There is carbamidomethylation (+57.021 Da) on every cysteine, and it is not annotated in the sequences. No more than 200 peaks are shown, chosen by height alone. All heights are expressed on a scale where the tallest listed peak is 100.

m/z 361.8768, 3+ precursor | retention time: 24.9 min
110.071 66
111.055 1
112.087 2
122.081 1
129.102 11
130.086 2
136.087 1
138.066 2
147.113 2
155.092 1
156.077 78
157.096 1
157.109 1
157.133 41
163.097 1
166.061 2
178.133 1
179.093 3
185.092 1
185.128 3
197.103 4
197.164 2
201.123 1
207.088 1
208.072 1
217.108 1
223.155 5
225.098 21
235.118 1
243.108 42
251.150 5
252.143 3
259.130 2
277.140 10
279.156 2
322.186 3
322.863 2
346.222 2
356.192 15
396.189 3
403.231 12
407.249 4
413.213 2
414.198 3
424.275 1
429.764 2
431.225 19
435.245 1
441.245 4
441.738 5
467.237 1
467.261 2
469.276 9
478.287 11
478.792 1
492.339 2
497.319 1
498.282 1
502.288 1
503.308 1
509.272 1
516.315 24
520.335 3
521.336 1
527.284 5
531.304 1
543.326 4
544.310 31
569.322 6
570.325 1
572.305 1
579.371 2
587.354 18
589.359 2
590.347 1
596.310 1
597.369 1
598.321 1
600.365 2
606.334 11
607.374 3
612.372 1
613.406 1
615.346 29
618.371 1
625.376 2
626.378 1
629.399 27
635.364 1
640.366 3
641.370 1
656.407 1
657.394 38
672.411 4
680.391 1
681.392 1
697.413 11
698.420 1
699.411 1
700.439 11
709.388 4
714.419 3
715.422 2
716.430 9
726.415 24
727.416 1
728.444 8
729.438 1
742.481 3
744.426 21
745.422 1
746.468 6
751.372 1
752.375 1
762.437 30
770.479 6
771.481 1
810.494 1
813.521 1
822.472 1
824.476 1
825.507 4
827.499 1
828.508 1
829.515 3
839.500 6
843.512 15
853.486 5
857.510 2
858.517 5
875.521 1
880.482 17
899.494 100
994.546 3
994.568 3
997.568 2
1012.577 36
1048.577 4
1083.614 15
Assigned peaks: 899.494 -> y7; 156.077 -> y1; 110.071 -> immonium H; 243.108 -> y2; 157.133 -> a2; 1012.577 -> y8; 544.310 -> int LHRH; 762.437 -> y6; 615.346 -> b5; 225.098 -> y2-H2O; 744.426 -> y6-H2O; 431.225 -> int HRH; 587.354 -> a5; 356.192 -> y3; 1083.614 -> parent; 478.287 -> b4; 606.334 -> y5; 469.276 -> y4; 251.150 -> int LH; 441.738 -> y7-NH3++; 223.155 -> int LH-CO; 407.249 -> int LHR; 441.245 -> y7-H2O++; 520.335 -> int RHIL; 185.128 -> b2; 322.186 -> b3; 994.568 -> y8-H2O; 112.087 -> immonium R-NH3; 138.066 -> y1-H2O; 201.123 -> int LS; 598.321 -> b5-NH3; 498.282 -> y8-NH3++; 521.336 -> int RHIL 13C
ID: ALHRHILSH (prob. 0.99)
Modified residues: none; Molecular formula: C48H78N18O11; Monoisotopic mass: 1082.6097 Da; Explained intensity: 62%; Cleavages seen: 8 of 8; Protein: Zinc finger protein 670 (ZNF670, Q9BS34); Protein positions: 117-125; Protein's organism: Homo sapiens; Measured neutral mass: 1082.609 Da; Residues whose order the peaks leave open: none

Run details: Sample from Homo sapiens. The peptides were measured without protease digestion. MS instrument: Orbitrap Fusion Lumos.